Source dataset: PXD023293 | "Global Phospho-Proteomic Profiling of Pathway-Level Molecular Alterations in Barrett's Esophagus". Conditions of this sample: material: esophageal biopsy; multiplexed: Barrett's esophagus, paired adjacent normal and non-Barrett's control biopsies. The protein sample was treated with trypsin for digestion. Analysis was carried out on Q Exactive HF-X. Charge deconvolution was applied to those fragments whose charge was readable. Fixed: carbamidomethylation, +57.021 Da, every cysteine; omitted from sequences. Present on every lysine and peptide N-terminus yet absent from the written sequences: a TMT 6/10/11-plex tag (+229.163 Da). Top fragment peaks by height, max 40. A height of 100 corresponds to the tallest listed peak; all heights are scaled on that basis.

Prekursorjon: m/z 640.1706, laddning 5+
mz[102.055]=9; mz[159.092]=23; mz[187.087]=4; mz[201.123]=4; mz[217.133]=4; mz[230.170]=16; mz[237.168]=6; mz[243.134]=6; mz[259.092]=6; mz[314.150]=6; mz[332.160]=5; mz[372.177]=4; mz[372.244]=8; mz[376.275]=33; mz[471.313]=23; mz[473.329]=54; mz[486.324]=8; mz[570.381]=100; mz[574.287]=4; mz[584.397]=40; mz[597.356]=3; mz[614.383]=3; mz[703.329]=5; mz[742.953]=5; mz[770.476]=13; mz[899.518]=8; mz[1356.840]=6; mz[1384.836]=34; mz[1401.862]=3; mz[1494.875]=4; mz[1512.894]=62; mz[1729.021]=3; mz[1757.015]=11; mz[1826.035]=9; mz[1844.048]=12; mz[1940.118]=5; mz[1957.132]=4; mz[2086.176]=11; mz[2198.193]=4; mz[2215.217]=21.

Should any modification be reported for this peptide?
None.

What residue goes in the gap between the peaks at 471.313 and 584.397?
The separation is 113.084, consistent with leucine or isoleucine (L/I) at residue mass 113.084.

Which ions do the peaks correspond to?
102.06 imm. E | 159.09 imm. W | 201.12 SI internal | 230.17 tag ion | 237.17 y2++ | 243.13 IE internal | 259.09 EE internal | 314.15 PFS-H2O internal | 332.16 PFS internal | 372.18 IEE internal | 372.24 b2 | 376.28 y1 | 471.31 b3 | 473.33 y2 | 486.32 QK internal | 570.38 y3 | 574.29 PFSIE internal | 584.40 b4 | 614.38 QKQ internal | 703.33 PFSIEE internal | 770.48 b5 | 899.52 b6 | 1356.84 a8 | 1384.84 b8 | 1494.88 b9-H2O | 1512.89 b9 | 1729.02 a11 | 1757.02 b11 | 1826.04 b12-H2O | 1844.05 b12 | 1940.12 b13-NH3 | 1957.13 b13 | 2086.18 b14 | 2198.19 b15-NH3 | 2215.22 b15

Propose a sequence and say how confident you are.
AAVLWEQKQPFSIEEIEVAPPK (prob. 99%)

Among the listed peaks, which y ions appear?
y1, y2 and y3.

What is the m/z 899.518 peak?
m/z 899.518 is assigned as b6, that is, the first 6 residues (AAVLWE), charge 1+.

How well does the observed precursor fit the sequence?
From the calculated m/z, 640.1703, an error of +0.4 ppm follows.